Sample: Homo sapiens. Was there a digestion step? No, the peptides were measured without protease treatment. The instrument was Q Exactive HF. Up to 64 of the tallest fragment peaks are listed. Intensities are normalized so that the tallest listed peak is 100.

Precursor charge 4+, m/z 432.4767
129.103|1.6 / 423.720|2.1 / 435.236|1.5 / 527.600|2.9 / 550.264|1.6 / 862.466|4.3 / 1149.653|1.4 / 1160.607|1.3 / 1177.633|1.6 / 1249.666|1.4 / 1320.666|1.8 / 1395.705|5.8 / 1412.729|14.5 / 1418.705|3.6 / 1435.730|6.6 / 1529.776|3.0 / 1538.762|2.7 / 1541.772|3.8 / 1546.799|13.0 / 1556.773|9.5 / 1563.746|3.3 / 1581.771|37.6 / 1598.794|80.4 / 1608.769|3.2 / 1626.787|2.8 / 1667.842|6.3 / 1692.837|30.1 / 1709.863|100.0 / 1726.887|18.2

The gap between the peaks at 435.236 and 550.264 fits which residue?
The difference is 115.028, which corresponds to aspartate (D), residue mass 115.027.

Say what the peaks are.
y3 (435.236), y4 (550.264), y6 (862.466), b9-NH3 (1160.607), b9 (1177.633), y10-NH3 (1395.705), y10 (1412.729), y11 (1541.772), y12-NH3 (1581.771), y12 (1598.794), p (1726.887)

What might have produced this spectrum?
KGEHRQERRDRPY, probability 99%

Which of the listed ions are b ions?
b9.